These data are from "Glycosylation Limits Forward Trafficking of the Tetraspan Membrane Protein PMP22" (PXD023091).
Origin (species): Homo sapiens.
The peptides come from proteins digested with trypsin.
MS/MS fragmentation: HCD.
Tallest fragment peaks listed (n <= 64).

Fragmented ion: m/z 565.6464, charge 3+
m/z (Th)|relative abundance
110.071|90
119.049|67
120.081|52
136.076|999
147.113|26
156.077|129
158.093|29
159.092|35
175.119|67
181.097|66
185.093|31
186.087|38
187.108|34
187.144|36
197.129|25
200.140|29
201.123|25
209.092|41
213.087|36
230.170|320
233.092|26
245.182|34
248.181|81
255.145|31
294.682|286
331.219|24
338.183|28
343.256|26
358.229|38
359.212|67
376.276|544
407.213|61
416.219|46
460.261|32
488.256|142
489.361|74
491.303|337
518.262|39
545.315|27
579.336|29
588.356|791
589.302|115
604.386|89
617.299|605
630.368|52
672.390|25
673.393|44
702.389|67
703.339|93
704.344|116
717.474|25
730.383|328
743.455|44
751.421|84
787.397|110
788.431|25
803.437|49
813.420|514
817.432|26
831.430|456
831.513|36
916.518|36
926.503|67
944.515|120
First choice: [TMT6plex]-EEEITLYPDK[TMT6plex] (high, 99%)
PTMs: a TMT 6/10/11-plex tag on the N-terminus and a TMT 6/10/11-plex tag on K10
Formula: C71[13C]8H125N13[15N]2O25
Calculated mass: 1693.9180 Da
Mass error: -0.4 ppm
Explained intensity: 75%
Bonds covered: 9 of 9
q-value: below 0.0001
Protein's organism: Homo sapiens
Precursor neutral mass: 1693.917 Da
Ions assigned:
- 136.076: imm. Y
- 588.356: y3
- 617.299: b3
- 376.276: y1
- 813.420: b5-H2O
- 831.430: b5
- 491.303: y2
- 730.383: b4
- 230.170: cleaved tag
- 294.682: y3++
- 488.256: b2
- 944.515: b6
- 589.302: a3
- 751.421: y4
- 702.389: a4
- 359.212: b1
- 926.503: b6-H2O
- 803.437: a5
- 213.087: internal PD
- 916.518: a6
- 460.261: a2
- 185.093: internal PD-CO
- 331.219: a1